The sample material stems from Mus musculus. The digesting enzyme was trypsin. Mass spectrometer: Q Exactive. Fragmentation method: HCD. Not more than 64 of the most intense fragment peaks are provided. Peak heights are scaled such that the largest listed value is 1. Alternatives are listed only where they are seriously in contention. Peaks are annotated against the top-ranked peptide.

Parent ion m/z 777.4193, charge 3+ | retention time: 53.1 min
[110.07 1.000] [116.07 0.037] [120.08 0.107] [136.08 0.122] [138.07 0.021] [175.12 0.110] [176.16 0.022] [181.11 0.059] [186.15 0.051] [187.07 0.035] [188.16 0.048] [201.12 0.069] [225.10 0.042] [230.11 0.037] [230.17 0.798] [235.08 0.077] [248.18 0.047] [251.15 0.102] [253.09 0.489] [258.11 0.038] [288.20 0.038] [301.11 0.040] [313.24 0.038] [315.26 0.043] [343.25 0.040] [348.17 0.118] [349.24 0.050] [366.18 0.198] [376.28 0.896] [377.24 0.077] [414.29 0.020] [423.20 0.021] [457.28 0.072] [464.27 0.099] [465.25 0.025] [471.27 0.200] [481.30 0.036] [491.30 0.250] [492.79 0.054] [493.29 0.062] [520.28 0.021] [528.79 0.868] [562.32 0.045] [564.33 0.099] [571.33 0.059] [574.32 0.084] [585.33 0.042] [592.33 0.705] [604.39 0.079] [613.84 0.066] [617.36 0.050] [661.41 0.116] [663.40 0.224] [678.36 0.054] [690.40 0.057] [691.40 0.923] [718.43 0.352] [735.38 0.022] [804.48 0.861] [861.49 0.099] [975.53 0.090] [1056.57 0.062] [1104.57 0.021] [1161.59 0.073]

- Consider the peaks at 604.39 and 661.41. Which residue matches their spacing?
  That is a gap of 57.02, so it matches glycine (G) (residue mass 57.02).

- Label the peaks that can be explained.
  Imm-H = 110.07, Imm-F = 120.08, int GE = 187.07, int HD-CO = 225.10, int NE[Methyl]-CO = 230.11, tag ion = 230.17, int LH = 251.15, int HD = 253.09, int NE[Methyl] = 258.11, int GEN = 301.11, a1 = 349.24, int LHD = 366.18, y1 = 376.28, b1 = 377.24, int HDIG = 423.20, b2 = 464.27, int VLHD = 465.25, b6²⁺ = 471.27, y2 = 491.30, b7²⁺ = 528.79, a3 = 564.33, b3-H2O = 574.32, b8²⁺ = 585.33, b3 = 592.33, y3 = 604.39, b9²⁺ = 613.84, y4 = 661.41, a4 = 663.40, b10²⁺ = 678.36, b4 = 691.40, y5 = 718.43, b11²⁺ = 735.38, b5 = 804.48, y6 = 861.49, y7 = 975.53, b7 = 1056.57, y8 = 1104.57, y9 = 1161.59

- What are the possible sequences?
  [TMT6plex]-FSQVLHDIGENE[Methyl]GGIDK[TMT6plex], probability 90%

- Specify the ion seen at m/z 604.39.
  The ion observed at m/z 604.39 is y3. It represents the last 3 residues (IDK), charge 1+.

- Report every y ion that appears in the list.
  y1, y2, y3, y4, y5, y6, y7, y8 and y9.

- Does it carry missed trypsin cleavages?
  It has none.

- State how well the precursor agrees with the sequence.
  The deviation from the calculated m/z of 777.4179 is +1.8 ppm.